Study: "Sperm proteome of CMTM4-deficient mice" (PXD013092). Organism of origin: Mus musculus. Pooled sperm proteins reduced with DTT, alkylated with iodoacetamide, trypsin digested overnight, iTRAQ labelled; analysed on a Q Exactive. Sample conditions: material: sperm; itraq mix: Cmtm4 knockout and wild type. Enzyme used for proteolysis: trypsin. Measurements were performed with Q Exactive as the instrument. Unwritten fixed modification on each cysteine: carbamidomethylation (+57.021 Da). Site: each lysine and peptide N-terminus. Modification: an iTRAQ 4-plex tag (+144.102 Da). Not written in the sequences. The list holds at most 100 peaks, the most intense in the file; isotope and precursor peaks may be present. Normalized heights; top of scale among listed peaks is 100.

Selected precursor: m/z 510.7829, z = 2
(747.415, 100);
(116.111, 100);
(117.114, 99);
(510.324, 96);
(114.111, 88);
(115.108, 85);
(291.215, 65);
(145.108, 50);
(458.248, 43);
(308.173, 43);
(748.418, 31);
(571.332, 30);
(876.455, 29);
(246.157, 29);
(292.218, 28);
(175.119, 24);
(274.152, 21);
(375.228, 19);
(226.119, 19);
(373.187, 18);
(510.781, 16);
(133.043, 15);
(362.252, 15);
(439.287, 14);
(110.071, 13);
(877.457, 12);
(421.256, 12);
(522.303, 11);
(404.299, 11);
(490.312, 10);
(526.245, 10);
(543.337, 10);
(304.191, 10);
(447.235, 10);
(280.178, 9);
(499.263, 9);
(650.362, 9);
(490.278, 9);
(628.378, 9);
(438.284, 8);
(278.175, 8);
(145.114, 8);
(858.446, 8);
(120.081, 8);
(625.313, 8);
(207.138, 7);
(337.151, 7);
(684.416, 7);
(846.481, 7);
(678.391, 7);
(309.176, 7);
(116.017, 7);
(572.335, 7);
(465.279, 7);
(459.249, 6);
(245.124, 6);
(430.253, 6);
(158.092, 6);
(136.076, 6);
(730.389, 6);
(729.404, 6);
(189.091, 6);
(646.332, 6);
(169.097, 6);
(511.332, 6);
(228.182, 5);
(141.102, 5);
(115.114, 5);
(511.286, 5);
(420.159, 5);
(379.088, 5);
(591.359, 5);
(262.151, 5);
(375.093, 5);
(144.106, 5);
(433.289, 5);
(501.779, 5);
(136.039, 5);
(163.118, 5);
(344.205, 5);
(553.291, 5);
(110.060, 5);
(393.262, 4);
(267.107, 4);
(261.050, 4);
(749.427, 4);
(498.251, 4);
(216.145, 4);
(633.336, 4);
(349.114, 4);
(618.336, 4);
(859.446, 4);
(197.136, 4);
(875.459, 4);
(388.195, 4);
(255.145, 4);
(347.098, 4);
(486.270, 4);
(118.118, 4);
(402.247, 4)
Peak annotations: y6 (747.415), reporter ion (116.111), reporter ion (117.114), reporter ion (114.111), reporter ion (115.108), cleaved tag (145.108), y6 13C (748.418), a1 (246.157), y1 (175.119), b1 (274.152), internal PQF (373.187), precursor++ (510.781), y4 (522.303), b3 (499.263), y5 (650.362), immonium F (120.081), y2-NH3 (245.124), y1-NH3 (158.092), y6-NH3 (730.389), y6-H2O (729.404), b4 (646.332), reporter ion (115.114), precursor++ 13C (511.286), y2 (262.151), precursor-H2O++ (501.779), y6 13C2 (749.427), y5-NH3 (633.336), a4 (618.336), internal PQFI (486.270), reporter ion 13C (118.118)
Candidate: EPQFISR [0.99]
Mods: only the fixed ones; Error: -0.9 ppm; Matched intensity: 49%; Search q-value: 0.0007; Measured neutral mass: 1019.551 Da; Order taken from the database: none